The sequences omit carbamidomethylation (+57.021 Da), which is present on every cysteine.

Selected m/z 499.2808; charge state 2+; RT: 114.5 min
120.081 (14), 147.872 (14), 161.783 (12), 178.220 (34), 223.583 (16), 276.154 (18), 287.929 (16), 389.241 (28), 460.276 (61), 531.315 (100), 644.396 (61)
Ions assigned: 531.315 y5, 644.396 y6, 460.276 y4, 389.241 y3, 276.154 y2
Candidate: (-17.03)-QEILAALEK, probability 99%
Mods: cyclisation to pyroglutamate on the N-terminus; Chemical formula: C45H76N10O15; Calculated mass: 996.5492 Da; Precursor error: -2.1 ppm; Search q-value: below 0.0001; Organism: Homo sapiens; Precursor neutral mass: 996.547 Da; Order not shown by the fragments: Q1-I3, E8-K9

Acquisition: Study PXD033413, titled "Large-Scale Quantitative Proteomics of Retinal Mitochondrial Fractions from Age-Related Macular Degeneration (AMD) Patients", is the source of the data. Sample origin: Homo sapiens. Recorded for this sample: material: retinal pigment epithelium, organelle-enriched fraction; clinical group: early AMD (Minnesota Grading System stage 2). The enzyme used for digestion was trypsin. Spectra were acquired on Orbitrap Fusion Lumos.